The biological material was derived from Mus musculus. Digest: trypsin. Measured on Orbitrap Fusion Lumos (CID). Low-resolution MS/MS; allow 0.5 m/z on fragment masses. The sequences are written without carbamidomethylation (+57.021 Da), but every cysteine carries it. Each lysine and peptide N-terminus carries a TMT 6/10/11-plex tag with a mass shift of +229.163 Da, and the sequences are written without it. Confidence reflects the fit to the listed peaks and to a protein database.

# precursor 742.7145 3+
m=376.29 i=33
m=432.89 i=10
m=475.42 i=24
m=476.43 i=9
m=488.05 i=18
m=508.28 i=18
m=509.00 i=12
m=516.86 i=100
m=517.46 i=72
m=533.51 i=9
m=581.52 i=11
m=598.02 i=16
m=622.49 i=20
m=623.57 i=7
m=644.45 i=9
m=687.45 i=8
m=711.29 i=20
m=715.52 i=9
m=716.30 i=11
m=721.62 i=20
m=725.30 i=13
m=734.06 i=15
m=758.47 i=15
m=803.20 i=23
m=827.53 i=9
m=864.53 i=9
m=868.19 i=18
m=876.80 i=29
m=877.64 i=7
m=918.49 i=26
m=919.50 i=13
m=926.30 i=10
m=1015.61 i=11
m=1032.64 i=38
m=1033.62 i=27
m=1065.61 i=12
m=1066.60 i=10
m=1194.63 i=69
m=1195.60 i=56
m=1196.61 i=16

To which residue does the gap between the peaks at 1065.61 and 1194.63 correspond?
The peaks are 129.02 apart, matching glutamate (E) with residue mass 129.04.

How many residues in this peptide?
15 residues.

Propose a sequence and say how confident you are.
EITNACFEPANQM[Oxidation]VK, firm

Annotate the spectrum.
376.29 y1 +K; 475.42 y2 +V; 622.49 y3 +M[Oxidation]; 864.53 y5 +NQ; 432.89 y5++; 1032.64 y7 +PA; 516.86 y7++; 581.52 y8++ +E; 827.53 y12++; 687.45 b4; 758.47 b5 +A; 918.49 b6 +C; 1065.61 b7 +F; 533.51 b7++; 1194.63 b8 +E; 598.02 b8++; 803.20 b12++; 876.80 b13++ +M[Oxidation]; 1015.61 y7-NH3; 926.30 b14++ or y14-NH3++; 476.43 y2 M+1; 623.57 y3 M+1; 919.50 b6 M+1; 1033.62 y7 M+1; 1066.60 b7 M+1; 1195.60 b8 M+1

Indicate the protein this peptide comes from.
Tubulin alpha-1A chain (Tuba1a, P68369), residues 290 to 304; number of other genes with the same peptide: 5.